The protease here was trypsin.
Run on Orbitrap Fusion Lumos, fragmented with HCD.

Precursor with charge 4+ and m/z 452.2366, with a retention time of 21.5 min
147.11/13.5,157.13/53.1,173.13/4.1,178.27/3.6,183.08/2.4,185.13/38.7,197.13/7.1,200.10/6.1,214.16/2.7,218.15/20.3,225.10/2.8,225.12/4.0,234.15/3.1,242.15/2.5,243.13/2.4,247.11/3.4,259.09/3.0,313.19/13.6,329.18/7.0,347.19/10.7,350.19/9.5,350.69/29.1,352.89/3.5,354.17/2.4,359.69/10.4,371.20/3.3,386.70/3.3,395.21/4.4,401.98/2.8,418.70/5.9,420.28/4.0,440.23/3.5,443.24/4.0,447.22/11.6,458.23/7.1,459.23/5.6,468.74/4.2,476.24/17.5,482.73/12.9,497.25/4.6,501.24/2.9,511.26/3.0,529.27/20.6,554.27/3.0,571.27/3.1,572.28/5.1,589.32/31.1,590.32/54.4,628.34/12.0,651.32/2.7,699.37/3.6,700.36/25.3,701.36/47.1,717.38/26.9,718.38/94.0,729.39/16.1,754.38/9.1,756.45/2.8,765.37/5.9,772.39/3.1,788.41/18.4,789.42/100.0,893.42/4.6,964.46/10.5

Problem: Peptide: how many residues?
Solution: Length: 20 residues.

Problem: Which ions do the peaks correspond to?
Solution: 147.11 (y1+), 234.15 (y2+), 371.20 (y3+), 458.23 (y4+), 529.27 (y5+), 628.34 (y6+), 729.39 (y7+), 497.25 (b5+), 651.32 (b7+), 765.37 (b9+), 418.70 (b10++), 893.42 (b11+), 447.22 (b11++), 964.46 (b12+), 482.73 (b12++), 440.23 (y4-H2O+), 511.26 (y5-H2O+), 200.10 (AGA internal), 242.15 (GAI internal)

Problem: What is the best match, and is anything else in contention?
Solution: GPARDPGGGAGAITVASHSK (very strong, 99%)
Likely also present: LAQLEEAK/2 at m/z 451.25, with 185.13 (b2+), 218.15 (y2+), 313.19 (b3+), 347.19 (y3+), 476.24 (y4+), 589.32 (y5+), 717.38 (y6+), 788.41 (y7+)